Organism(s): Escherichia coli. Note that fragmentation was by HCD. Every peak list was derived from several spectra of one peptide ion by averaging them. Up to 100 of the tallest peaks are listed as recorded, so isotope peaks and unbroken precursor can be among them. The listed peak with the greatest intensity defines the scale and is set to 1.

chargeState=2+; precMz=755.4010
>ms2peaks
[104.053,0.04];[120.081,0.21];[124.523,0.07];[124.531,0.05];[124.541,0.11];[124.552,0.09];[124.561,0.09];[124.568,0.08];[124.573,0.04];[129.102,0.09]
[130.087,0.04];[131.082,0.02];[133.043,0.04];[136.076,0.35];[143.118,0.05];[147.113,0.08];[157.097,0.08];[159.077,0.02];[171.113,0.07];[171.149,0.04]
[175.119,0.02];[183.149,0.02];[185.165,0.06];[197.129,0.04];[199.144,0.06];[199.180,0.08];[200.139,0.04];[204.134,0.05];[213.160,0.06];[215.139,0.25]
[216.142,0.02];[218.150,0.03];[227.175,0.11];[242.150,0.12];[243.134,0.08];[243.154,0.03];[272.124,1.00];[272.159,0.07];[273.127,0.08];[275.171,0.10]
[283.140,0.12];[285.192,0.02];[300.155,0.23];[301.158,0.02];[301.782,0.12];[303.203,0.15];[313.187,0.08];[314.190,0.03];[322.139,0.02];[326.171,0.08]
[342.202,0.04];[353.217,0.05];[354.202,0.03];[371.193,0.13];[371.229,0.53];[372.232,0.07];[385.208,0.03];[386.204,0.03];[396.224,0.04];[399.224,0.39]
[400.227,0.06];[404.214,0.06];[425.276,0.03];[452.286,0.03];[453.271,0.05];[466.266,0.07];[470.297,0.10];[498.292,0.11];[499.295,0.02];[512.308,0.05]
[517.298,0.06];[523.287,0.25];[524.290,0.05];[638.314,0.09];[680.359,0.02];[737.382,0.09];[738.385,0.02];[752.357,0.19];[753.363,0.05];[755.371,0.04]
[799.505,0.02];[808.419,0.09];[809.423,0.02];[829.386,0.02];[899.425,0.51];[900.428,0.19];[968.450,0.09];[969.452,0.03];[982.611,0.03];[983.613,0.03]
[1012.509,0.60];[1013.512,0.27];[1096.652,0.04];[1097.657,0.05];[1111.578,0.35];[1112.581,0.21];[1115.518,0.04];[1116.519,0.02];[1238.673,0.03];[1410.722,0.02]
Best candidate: VGDI(me)VIFNDGYGVK (confidence 99%)
Mods: methylation on I4; Monoisotopic mass: 1508.7875 Da; Share of listed intensity explained: 70%; Order not shown by the fragments: G12-V13
Peak labels:
272.124	b3
1012.509	y9
371.229	a4
899.425	y8
399.224	b4
136.076	immonium Y
1111.578	y10
1013.512	y9 M+1
215.139	int(DI(me)-CO)
523.287	y5
300.155	int(GDI(me))
120.081	immonium F
1112.581	y10 M+1
900.428	y8 M+1
752.357	y7
303.203	y3
498.292	b5
227.175	int(I(me)V)
470.297	a5
129.102	a2
638.314	y6
273.127	b3 M+1
147.113	y1
199.180	int(I(me)V-CO)
243.134	int(DI(me))
157.097	b2
466.266	y4
372.232	a4 M+1
400.227	b4 M+1
213.160	int(VI)
185.165	int(VI-CO)
524.290	y5 M+1
753.363	y7 M+1
342.202	int(DI(me)V)
130.087	y1-NH3
1238.673	y11
285.192	y3-H2O
216.142	int(DI(me)-CO) M+1
1410.722	y13
499.295	b5 M+1
301.158	int(GDI(me)) M+1